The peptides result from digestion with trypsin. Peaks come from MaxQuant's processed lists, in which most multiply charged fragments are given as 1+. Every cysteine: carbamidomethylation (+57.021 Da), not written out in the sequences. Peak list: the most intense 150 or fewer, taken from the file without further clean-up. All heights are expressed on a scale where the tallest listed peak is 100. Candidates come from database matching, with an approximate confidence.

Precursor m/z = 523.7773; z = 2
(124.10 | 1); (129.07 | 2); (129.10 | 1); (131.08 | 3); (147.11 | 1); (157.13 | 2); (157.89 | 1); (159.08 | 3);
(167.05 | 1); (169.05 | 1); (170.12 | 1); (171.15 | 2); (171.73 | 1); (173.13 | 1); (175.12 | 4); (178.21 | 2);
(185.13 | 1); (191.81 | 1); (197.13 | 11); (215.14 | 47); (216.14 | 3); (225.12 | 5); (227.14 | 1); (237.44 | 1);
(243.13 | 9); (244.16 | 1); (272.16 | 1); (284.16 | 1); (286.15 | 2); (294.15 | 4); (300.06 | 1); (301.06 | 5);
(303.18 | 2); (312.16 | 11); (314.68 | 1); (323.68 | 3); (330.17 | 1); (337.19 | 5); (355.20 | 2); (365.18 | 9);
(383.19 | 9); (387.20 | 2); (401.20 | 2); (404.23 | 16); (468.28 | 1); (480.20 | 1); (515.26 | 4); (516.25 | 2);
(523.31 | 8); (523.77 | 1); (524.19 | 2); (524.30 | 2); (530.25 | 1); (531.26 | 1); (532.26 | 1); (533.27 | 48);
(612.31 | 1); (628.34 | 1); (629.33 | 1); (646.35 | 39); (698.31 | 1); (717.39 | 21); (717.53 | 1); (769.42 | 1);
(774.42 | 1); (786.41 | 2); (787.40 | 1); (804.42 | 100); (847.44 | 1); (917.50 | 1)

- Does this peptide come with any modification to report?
  No, nothing to report.

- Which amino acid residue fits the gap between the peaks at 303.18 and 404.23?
  The difference is 101.05, which corresponds to threonine (T), residue mass 101.05.

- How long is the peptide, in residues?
  9 residues in total.

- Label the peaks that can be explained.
  * 175.12 = y1 +R
* 303.18 = y2 +Q
* 404.23 = y3 +T
* 533.27 = y4 +E
* 646.35 = y5 +I
* 323.68 = y5++
* 717.39 = y6 +A
* 804.42 = y7 +S
* 243.13 = b2 +EI
* 330.17 = b3 +S
* 401.20 = b4 +A
* 286.15 = y2-NH3
* 387.20 = y3-NH3
* 515.26 = y4-H2O
* 516.25 = y4-NH3
* 628.34 = y5-H2O
* 629.33 = y5-NH3
* 314.68 = y5-H2O++
* 786.41 = y7-H2O
* 787.40 = y7-NH3
* 225.12 = b2-H2O
* 312.16 = b3-H2O
* 383.19 = b4-H2O
* 215.14 = a2
* 131.08 = internal-SA-CO
* 157.13 = internal-AI-CO
* 159.08 = internal-SA
* 185.13 = internal-AI
* 272.16 = internal-ISA
* 216.14 = a2 isotope

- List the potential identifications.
  EISAIETQR
Conf.: 0.99

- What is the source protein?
  Nesprin-1-like isoform X1 (LOC113497210, A0A7E5VVT2, Trichoplusia ni), residues 10967 to 10975.